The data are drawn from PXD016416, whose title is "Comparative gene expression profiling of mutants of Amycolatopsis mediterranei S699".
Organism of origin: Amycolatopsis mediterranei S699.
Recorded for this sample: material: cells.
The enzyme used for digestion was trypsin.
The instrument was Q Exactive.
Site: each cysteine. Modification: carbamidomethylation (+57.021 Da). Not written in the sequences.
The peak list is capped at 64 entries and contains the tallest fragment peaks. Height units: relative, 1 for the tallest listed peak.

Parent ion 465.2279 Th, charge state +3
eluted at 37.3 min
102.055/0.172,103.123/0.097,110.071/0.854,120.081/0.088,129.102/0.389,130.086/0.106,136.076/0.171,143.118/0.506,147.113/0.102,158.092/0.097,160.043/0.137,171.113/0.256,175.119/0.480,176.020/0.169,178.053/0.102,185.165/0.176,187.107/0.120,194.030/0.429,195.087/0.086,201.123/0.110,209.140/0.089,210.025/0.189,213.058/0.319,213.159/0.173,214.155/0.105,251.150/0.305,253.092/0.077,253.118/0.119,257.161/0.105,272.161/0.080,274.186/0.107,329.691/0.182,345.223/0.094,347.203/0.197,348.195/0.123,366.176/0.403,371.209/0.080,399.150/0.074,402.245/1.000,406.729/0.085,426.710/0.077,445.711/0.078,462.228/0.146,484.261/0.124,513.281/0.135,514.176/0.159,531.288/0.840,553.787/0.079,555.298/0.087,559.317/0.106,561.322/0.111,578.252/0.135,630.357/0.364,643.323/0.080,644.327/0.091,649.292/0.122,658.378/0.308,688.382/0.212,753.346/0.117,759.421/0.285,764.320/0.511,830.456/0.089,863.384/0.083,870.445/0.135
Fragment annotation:
102.055	Imm-E
110.071	Imm-H
143.118	internal AV-CO
158.092	y1-NH3
171.113	internal AV
175.119	y1
251.150	b2
253.092	internal HD
257.161	y2-NH3
274.186	y2
345.223	y3
366.176	b3
399.150	internal DPDA
402.245	y4
513.281	y5-H2O
531.288	y5
578.252	b5
630.357	y6
649.292	b6
764.320	b7
863.384	b8
Rank 1: LHDPDADVEGAVR 0.99
Chemical formula: C58H92N18O22
Error: -1.1 ppm
Explained intensity: 52%
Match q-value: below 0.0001
Protein match: Proteasome subunit beta (prcB, A0A9R0NZH1)
Taxon: Amycolatopsis mediterranei
Order taken from the database: L1-H2, P4-D5